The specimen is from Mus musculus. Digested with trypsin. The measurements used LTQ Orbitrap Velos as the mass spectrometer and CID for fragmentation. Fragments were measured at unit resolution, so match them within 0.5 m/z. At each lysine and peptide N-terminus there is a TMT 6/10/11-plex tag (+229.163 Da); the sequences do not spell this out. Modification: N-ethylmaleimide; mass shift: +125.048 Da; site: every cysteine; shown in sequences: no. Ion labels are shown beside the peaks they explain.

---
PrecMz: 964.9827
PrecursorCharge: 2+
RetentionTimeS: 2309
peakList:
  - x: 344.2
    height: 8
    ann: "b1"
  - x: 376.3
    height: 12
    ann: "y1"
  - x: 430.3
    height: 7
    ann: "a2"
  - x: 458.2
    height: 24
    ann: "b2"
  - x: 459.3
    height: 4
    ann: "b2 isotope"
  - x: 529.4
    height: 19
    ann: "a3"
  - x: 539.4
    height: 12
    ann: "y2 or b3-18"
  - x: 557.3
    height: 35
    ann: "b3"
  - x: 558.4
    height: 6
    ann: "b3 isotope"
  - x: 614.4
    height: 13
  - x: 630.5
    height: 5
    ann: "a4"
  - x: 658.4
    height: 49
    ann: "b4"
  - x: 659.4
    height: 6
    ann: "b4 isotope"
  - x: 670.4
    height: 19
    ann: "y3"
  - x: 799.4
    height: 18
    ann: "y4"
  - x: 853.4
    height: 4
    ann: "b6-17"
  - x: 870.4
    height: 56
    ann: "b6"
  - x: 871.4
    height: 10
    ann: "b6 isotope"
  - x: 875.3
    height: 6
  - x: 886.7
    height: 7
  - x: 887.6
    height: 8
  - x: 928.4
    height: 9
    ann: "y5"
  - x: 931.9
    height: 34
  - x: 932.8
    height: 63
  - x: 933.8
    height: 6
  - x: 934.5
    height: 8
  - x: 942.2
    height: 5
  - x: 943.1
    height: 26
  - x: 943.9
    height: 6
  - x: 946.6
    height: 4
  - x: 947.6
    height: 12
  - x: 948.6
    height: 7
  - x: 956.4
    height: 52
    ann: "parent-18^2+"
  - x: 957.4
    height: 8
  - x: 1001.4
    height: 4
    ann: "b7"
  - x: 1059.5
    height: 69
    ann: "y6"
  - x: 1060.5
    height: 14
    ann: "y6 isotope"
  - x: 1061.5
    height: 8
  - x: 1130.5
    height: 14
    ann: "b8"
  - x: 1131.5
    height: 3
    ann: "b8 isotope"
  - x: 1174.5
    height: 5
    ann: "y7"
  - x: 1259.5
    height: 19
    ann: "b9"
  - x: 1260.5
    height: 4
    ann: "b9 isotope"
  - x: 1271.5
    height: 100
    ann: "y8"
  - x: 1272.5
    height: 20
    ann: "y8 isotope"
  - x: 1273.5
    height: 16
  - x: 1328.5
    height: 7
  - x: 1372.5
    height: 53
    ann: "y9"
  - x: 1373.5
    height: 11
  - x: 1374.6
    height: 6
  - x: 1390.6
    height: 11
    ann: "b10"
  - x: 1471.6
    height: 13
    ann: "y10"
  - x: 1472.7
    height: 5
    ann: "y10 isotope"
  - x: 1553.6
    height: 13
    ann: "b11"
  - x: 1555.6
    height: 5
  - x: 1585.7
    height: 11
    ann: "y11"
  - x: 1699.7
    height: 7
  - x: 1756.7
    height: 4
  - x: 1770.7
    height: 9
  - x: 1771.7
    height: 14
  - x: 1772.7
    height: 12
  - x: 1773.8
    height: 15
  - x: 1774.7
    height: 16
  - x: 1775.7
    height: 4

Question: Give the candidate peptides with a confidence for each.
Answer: NNVTPDMEEMYK
Conf.: 0.99

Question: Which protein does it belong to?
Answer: Large ribosomal subunit protein uL18 (Rpl5, Q3TKR5), residues 229 to 240.

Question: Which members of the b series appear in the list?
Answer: b1, b2, b3, b4, b6, b7, b8, b9, b10 and b11.

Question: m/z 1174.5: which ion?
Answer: m/z 1174.5 is assigned as y7, that is, the last 7 residues (DMEEMYK), charge 1+.